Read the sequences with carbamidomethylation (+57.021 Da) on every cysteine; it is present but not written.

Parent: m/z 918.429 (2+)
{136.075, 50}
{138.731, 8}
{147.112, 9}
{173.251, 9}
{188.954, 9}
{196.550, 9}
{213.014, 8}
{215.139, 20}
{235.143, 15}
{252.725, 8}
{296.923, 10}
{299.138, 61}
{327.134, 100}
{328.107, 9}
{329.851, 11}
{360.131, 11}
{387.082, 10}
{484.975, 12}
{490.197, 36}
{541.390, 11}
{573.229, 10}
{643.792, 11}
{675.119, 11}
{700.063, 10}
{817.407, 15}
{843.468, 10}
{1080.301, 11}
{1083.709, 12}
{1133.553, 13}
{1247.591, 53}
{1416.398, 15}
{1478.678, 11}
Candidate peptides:
* YYYVPADFVEAEQNK | good
Modifications: none
Molecular formula: C86H118N18O27
Theoretical neutral mass: 1834.8414 Da
Share of listed intensity explained: 54%
Protein: Phosphorylase b kinase regulatory subunit (PHKB, A0A671TP95)
Residues: 429-443
Organism: Sparus aurata
Neutral mass: 1834.843 Da
Order taken from the database: P5-F8, V9-N14
Fragment ions: y1 +K at 147.112, y7 at 817.407, y11 at 1247.591, b2 +YY at 327.134, b3 +Y at 490.197, a2 at 299.138, Y immonium at 136.075

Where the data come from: The biological material was derived from Sparus aurata. Digested with trypsin. The data come from Q Exactive.